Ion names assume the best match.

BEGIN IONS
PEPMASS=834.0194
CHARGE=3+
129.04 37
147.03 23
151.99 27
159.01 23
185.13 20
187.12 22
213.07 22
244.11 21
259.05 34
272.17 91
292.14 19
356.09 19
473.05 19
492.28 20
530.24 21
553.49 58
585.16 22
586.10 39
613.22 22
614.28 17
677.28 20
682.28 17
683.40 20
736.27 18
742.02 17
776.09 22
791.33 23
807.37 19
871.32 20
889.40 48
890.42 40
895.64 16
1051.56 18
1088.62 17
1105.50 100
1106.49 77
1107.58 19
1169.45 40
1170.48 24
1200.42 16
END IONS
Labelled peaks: no assignments
Match: none found
Precursor neutral mass: 2499.036 Da

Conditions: The sample is from Mus musculus. The instrument in this experiment was Orbitrap Fusion Lumos. Low-resolution MS/MS; allow 0.5 m/z on fragment masses.